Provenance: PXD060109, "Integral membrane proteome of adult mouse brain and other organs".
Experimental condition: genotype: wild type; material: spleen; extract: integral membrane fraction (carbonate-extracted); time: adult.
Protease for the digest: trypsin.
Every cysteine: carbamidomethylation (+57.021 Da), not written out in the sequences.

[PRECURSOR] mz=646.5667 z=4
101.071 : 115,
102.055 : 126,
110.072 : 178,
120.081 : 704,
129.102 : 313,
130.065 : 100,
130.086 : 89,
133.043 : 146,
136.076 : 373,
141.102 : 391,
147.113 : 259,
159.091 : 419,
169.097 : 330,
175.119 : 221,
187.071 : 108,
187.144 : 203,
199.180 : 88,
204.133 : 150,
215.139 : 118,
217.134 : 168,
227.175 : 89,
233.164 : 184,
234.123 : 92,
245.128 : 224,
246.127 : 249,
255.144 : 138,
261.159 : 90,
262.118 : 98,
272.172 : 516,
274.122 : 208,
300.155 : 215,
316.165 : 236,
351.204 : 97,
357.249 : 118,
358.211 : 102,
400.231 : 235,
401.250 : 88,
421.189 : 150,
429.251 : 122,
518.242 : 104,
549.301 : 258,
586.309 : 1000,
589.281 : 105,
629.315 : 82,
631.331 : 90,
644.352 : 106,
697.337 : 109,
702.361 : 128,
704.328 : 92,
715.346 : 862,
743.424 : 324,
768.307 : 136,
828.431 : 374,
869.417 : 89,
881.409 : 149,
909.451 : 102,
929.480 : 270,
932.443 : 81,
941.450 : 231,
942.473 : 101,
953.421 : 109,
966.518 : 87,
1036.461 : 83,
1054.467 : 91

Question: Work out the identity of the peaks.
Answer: {"101.071": "Imm-Q", "102.055": "Imm-E", "110.072": "Imm-H", "120.081": "Imm-F", "133.043": "Imm-C(cam)", "141.102": "a2", "159.091": "Imm-W", "169.097": "b2", "175.119": "y1", "187.144": "int. TL-CO", "215.139": "int. TL", "217.134": "int. PF-CO", "233.164": "int. FL-CO", "245.128": "int. PF", "246.127": "int. LC-CO", "255.144": "y2-NH3", "261.159": "int. FL", "272.172": "y2", "274.122": "int. LC", "316.165": "b3", "358.211": "int. PFL", "400.231": "y3", "421.189": "int. FLC", "429.251": "b4", "518.242": "int. PFLC", "586.309": "y4", "589.281": "b5", "631.331": "int. PFLCL", "697.337": "y5-H2O", "702.361": "b6", "715.346": "y5", "828.431": "y6", "869.417": "b16-H2O^2+", "909.451": "y16-CH4SO^2+", "929.480": "y7", "932.443": "y16-H2O^2+", "941.450": "y16^2+"}

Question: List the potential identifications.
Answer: APFLCLPEAHKDM(ox)GATLEWQPR
ID confidence: secure
Other contenders: none in contention

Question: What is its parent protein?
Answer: Endoglin (Eng, Q63961), residues 180 to 201.